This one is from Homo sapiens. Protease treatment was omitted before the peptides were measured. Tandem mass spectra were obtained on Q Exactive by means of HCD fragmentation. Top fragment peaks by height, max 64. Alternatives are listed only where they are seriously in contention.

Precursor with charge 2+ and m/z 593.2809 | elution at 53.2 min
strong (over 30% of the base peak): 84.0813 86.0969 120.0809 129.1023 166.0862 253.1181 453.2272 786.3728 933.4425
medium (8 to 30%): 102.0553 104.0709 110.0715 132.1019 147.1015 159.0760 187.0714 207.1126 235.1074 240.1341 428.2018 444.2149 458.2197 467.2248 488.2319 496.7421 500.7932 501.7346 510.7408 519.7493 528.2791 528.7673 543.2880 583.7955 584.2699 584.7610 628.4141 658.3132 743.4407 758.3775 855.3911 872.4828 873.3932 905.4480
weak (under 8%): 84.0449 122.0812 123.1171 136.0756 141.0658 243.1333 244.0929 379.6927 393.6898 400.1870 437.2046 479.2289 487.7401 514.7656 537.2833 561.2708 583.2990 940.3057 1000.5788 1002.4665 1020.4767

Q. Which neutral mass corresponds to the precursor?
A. 1184.547 Da, where the mass equals 2 times (m/z − 1.00728).

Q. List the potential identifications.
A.
#1 REKEDGAFSF [confident]

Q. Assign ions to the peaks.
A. 84.04 [immonium E-H2O]; 84.08 [immonium K-NH3]; 102.06 [immonium E]; 120.08 [immonium F]; 166.09 [y1]; 235.11 [y2-H2O]; 244.09 [internal DGA]; 253.12 [y2]; 393.69 [b7++]; 400.19 [y3]; 458.22 [b8-H2O++]; 467.22 [b8++]; 501.73 [b9-H2O++]; 510.74 [b9++]; 543.29 [b4]; 584.27 [prec-H2O++]; 584.76 [prec-NH3++]; 658.31 [b5]; 758.38 [a7]; 786.37 [b7]; 905.45 [a8]; 933.44 [b8]; 1002.47 [b9-H2O]; 1020.48 [b9]

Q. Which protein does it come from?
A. Sorting nexin-17 (SNX17, Q15036), residues 166 to 175.